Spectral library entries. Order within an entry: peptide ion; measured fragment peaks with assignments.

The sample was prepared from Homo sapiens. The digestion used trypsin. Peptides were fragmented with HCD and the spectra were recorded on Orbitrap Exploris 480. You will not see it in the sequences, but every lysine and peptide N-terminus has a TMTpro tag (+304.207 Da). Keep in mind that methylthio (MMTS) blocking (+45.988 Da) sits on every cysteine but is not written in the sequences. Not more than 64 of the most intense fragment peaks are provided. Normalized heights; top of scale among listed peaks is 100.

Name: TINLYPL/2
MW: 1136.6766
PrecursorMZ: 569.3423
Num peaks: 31
120.081 14
136.076 74 immonium Y
136.988 4
140.246 4
140.573 4
150.741 4
167.387 4
169.401 4
189.452 4
226.668 6
229.155 97 y2
229.164 6
230.171 4
247.554 4
250.943 4
275.058 5
305.215 8 tag ion
318.108 4
402.999 13
406.262 33 b1
443.059 4
519.347 19 b2
605.395 15 a3
619.693 4
633.389 100 b3
642.832 4
718.479 15 a4
746.475 23 b4
968.779 4
1131.864 4
1138.289 4
Estimated confidence: fairly confident

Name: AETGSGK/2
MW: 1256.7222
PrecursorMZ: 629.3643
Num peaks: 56
110.071 65
112.051 29
113.253 9
136.076 14
148.086 9
159.092 16
174.154 10
175.120 50
178.167 9
179.170 15
181.321 9
226.671 9
229.168 11
230.170 100
232.177 33
233.180 49
245.251 9
305.214 76 tag ion
323.225 29
348.256 45 a1
350.147 11
376.251 82 b1
378.141 12
383.254 8
388.288 23
392.247 18
451.321 42 y1
477.297 16 a2
505.294 77 b2
508.342 46 y2
562.317 11
595.374 15 y3
606.342 25 b3
652.396 40 y4
663.364 26 b4
705.945 10
722.400 23 a5
750.395 19 b5
753.443 36 y5
807.419 12 b6
825.429 16
864.479 16 y6-H2O
882.486 23 y6
906.313 10
953.523 31
1025.552 12
1028.570 24
1072.582 12
1084.584 18
1095.672 12
1096.586 54
1097.592 89
1100.607 61
1101.604 78
1102.609 94
1149.290 10
Estimated confidence: confident

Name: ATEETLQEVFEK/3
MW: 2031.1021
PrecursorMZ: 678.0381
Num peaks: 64
110.072 30
120.081 90 immonium F
136.076 61
141.103 10
174.557 9
175.119 14
183.150 9
187.145 11
195.076 9
199.181 15
213.087 14
226.664 9
230.114 13 internal-QE-CO
230.171 30
232.177 11
233.181 12
240.098 15 internal-QE-H2O
241.082 28
242.150 13 internal-LQ
258.109 25 internal-QE
266.151 10
305.215 49 tag ion
323.226 20
326.201 8
337.187 12
346.126 11
366.129 10
376.252 25 b1
388.289 22
390.304 15
409.715 20
418.299 44
418.720 20
451.321 81 y1
452.258 11
452.284 16
459.288 8 b2-H2O
466.256 10
468.279 8
477.300 23 b2
503.389 9
531.382 21
562.351 16 y2-H2O
565.368 14
580.364 36 y2
596.337 13
603.813 8
606.343 38 b3
707.393 10 a4
727.433 50 y3
735.385 76 b4
792.405 11
808.442 12 a5
818.423 57 b5-H2O
826.500 13 y4
836.434 100 b5
921.523 9 a6
931.507 16 b6-H2O
949.516 31 b6
955.545 8 y5
1167.923 9
1200.778 9
1258.585 8
1525.480 9
Estimated confidence: confident

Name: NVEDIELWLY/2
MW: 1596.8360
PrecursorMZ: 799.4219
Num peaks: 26
159.092 100 immonium W
160.783 10
207.227 10
207.458 12
226.503 10
226.666 29
251.815 9
257.576 10
259.761 9
274.518 10
305.151 10
309.673 11
313.869 10
431.816 11
451.325 10
518.327 21 b2
617.201 10
624.010 9
647.369 15 b3
762.395 71 b4
795.458 14
875.481 21 b5
1004.523 52 b6
1117.610 16 b7
1469.544 12
1604.287 10
Estimated confidence: confident

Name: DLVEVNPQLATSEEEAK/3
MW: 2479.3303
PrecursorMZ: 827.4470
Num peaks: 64
110.072 11
115.087 40
116.071 6
120.081 10
136.076 26
148.450 6
173.092 6 internal-AT
175.119 7
181.097 6
195.077 6
198.124 12 internal-PQ-CO
212.103 8 internal-NP
213.087 6
214.119 9 internal-VN
223.108 8
226.119 94 internal-PQ
226.666 10
230.171 18
233.180 14
305.215 24 tag ion
323.135 6
325.151 6
339.203 24 internal-PQL
340.162 9 internal-NPQ
376.253 6
381.222 10
388.289 6
393.212 6
409.209 6
410.240 6 internal-PQLA
418.299 17
420.242 33 b1
430.758 6
451.320 57 y1
451.749 5
505.331 18 a2
521.353 6
522.358 38 y2
533.326 26 b2
536.305 11
604.399 9 a3
632.394 53 b3
650.332 20
651.400 32 y3
717.411 6
760.434 8
761.437 100 b4
780.444 10 y4
832.515 6 a5
842.505 9
860.504 56 b5
909.489 9 y5
957.526 10 b6-NH3
974.547 100 b6
996.515 11 y6
1097.564 14 y7
1168.605 7 y8
1458.930 5
1676.228 6
2115.915 7
2386.417 9
2387.968 9
2391.884 6
2468.941 10
Estimated confidence: confident